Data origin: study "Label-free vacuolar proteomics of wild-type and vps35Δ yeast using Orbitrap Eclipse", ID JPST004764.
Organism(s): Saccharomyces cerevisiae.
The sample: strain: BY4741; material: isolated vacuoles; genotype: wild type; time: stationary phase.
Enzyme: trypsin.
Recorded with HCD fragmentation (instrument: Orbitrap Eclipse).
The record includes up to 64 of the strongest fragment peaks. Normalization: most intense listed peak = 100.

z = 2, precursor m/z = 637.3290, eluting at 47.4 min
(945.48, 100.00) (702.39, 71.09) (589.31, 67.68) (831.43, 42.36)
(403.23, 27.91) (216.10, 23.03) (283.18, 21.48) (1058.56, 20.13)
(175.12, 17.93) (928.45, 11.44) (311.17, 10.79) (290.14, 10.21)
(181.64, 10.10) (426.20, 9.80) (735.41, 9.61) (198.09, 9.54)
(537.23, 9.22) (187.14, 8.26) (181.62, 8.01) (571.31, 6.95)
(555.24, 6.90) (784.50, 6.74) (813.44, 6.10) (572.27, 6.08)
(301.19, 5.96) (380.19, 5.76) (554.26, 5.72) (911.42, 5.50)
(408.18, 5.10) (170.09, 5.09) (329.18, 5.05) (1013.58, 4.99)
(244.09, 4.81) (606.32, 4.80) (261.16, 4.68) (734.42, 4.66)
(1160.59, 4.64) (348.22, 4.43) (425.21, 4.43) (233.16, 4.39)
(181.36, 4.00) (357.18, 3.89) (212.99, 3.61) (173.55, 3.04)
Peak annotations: y1+ +R at 175.12, y2+ +D at 290.14, y3+ +L at 403.23, y4+ +W at 589.31, y5+ +L at 702.39, y6+ +E at 831.43, y7+ +N at 945.48, y8+ +L at 1058.56, b3+ +GGT at 216.10, b4+ +L at 329.18, b6+ +NE at 572.27, y7-NH3+ at 928.45, b3-H2O+ at 198.09, b4-H2O+ at 311.17, b5-H2O+ at 425.21, b5-NH3+ at 426.20, b6-H2O+ at 554.26, b6-NH3+ at 555.24, a4+ at 301.19, NE internal at 244.09, LNE internal at 357.18
Plausible peptides: {"GGTLNELWLDR": "99%"}
Modified residues: none; Chemical formula: C56H88N16O18; Mass error: -2.2 ppm; Explained intensity: 75%; Termini: one end was not made by the enzyme; Order not shown by the fragments: G1-T3